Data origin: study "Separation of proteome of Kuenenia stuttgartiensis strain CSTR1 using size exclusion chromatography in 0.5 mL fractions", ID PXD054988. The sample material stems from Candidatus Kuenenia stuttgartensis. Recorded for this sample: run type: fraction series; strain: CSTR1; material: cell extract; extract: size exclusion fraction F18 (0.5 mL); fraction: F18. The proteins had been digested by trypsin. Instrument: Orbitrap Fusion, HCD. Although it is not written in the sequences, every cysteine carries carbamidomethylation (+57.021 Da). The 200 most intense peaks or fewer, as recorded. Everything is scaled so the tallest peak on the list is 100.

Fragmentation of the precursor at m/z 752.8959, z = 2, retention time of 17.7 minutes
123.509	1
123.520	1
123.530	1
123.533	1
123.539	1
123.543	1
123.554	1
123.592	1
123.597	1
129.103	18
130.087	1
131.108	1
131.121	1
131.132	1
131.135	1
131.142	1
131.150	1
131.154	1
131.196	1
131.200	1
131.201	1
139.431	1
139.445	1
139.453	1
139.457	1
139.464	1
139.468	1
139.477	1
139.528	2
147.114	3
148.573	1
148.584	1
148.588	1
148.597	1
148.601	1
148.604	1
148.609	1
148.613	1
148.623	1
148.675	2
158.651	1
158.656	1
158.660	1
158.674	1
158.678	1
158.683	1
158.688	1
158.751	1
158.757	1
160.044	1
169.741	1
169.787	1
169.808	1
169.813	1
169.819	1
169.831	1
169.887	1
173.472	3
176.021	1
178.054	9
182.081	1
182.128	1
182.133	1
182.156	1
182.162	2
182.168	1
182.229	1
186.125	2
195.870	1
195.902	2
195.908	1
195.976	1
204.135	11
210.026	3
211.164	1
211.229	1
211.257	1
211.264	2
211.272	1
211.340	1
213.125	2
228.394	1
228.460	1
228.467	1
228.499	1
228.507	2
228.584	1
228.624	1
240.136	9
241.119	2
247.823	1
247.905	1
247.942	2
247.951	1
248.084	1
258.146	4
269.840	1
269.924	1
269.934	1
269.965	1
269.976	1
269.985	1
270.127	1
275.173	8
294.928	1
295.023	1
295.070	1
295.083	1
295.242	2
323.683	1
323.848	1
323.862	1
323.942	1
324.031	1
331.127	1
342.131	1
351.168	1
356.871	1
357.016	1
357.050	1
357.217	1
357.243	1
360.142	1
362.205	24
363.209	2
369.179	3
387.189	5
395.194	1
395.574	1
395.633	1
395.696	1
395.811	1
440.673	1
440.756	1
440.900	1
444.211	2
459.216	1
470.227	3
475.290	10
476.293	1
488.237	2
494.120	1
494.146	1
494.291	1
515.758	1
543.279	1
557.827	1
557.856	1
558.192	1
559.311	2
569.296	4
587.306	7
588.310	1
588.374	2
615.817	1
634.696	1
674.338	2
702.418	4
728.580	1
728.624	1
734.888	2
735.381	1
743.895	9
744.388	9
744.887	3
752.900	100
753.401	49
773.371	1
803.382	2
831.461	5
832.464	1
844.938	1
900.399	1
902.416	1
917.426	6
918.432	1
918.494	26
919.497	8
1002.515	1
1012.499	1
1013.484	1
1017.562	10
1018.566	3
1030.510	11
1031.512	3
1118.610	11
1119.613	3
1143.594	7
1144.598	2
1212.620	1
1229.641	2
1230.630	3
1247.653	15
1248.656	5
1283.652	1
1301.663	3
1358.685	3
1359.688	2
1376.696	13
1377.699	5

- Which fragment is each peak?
  147.11 → y1
204.14 → y2
275.17 → y3
362.21 → y4
475.29 → y5
588.37 → y6
702.42 → y7
831.46 → y8
918.49 → y9
1017.56 → y10
1118.61 → y11
1247.65 → y12
1376.70 → y13
258.15 → b2
387.19 → b3
488.24 → b4
587.31 → b5
674.34 → b6
803.38 → b7
917.43 → b8
459.22 → b8++
1030.51 → b9
515.76 → b9++
1143.59 → b10
1230.63 → b11
615.82 → b11++
1301.66 → b12
1358.69 → b13
129.10 → y1-H2O
130.09 → y1-NH3
186.13 → y2-H2O
1229.64 → y12-H2O
240.14 → b2-H2O
241.12 → b2-NH3
369.18 → b3-H2O
470.23 → b4-H2O
569.30 → b5-H2O
900.40 → b8-NH3
1012.50 → b9-H2O
1013.48 → b9-NH3
1212.62 → b11-H2O
1283.65 → b12-H2O
559.31 → a5
1002.52 → a9
743.90 → precursor-H2O++
744.39 → precursor-NH3++
752.90 → precursor++
331.13 → int SEN
342.13 → int EET-H2O
360.14 → int EET
444.21 → int SENI
363.21 → y4 isotope
476.29 → y5 isotope
588.31 → b5 isotope
744.89 → precursor-NH3++ isotope
753.40 → precursor++ isotope
832.46 → y8 isotope
918.43 → b8 isotope
919.50 → y9 isotope
1018.57 → y10 isotope
1031.51 → b9 isotope
1119.61 → y11 isotope
1144.60 → b10 isotope
1248.66 → y12 isotope
1359.69 → b13 isotope
1377.70 → y13 isotope

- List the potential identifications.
  KEETVSENIISAGK, 0.99